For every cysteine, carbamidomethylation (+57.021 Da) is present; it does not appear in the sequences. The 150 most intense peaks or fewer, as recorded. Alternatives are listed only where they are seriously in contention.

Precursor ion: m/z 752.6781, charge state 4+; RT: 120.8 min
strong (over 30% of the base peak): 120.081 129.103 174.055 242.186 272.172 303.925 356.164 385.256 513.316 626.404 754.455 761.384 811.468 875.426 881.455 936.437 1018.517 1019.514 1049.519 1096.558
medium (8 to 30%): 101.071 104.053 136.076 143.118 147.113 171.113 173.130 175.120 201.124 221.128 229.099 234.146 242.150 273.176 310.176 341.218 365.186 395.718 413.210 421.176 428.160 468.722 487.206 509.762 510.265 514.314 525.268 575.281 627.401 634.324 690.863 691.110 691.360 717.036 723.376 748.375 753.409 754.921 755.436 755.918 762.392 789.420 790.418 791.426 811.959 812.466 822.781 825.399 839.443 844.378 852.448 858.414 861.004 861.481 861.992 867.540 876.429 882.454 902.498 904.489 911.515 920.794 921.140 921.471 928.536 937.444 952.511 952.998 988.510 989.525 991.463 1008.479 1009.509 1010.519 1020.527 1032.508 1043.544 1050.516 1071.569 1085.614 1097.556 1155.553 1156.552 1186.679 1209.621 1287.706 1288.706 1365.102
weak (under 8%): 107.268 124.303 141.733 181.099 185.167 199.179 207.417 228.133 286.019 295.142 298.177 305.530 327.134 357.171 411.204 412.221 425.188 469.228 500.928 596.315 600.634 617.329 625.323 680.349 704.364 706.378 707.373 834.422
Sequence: LKPEIKDVTEQLNLVTTW(diox)LQLQIPR, probability 90%
Calculated monoisotopic mass: 3006.6754 Da
Matched intensity: 21%
Bonds covered: 13 of 24
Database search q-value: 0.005
Protein match: Proteasome activator complex subunit 1 (Psme1, P97371)
Position in protein: 117-141
Organism: Mus musculus
Identified fragments: 101.071 imm. Q, 175.120 y1, 242.186 b2, 272.172 y2, 273.176 y2 isotope, 341.218 int. LNL, 385.256 y3, 421.176 int. TTW(diox), 513.316 y4, 626.404 y5, 754.455 y6, 754.921 b13++, 811.468 b14++, 861.004 b15++, 867.540 y7, 911.515 b16++, 1085.614 y8, 1287.706 y10, 1288.706 y10 isotope

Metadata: Sample organism: Mus musculus. Conditions of this sample: genotype: wild type; health: healthy. Digestion protease: trypsin. The spectra come from Q Exactive HF-X, and fragmentation was by HCD.